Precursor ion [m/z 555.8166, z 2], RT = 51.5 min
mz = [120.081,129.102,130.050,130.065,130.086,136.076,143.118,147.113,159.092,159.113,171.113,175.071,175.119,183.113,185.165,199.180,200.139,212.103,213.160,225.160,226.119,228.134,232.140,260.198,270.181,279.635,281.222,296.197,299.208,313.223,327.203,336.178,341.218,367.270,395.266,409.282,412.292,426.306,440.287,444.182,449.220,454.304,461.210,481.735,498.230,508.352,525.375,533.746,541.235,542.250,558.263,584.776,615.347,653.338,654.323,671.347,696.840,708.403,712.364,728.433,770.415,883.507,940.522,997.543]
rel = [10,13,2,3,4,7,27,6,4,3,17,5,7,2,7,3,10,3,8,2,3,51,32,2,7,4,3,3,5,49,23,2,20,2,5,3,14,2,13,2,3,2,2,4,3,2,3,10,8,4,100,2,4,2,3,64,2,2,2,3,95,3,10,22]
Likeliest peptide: LGGIVLPNDGR (prob. 0.99)
Molecular formula: C48H83N15O15; Calculated monoisotopic mass: 1109.6193 Da; Intensity explained: 81%; Source protein: Integrin beta (LOC127368572, A0A8P4KA38); Protein positions: 294-304; Observed mass: 1109.619 Da; Residues the ladder does not order: N8-D9
Identified fragments: 143.118: a2, 171.113: b2, 175.119: y1, 185.165: int. IV-CO, 200.139: a3, 212.103: int. PN, 213.160: int. IV, 228.134: b3, 232.140: y2, 270.181: int. GIV, 279.635: y5²⁺, 313.223: a4, 327.203: int. GGIV, 336.178: y6²⁺, 341.218: b4, 412.292: a5, 440.287: b5, 444.182: y4-NH3, 461.210: y4, 541.235: y5-NH3, 558.263: y5, 653.338: y6-H2O, 654.323: y6-NH3, 671.347: y6, 770.415: y7, 883.507: y8, 940.522: y9, 997.543: y10

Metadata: Species of origin: Dicentrarchus labrax. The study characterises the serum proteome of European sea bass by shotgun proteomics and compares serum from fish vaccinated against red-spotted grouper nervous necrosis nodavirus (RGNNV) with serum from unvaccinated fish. Sample details: material: blood serum. Proteolysis was carried out with trypsin. Instrument = Orbitrap Exploris 480.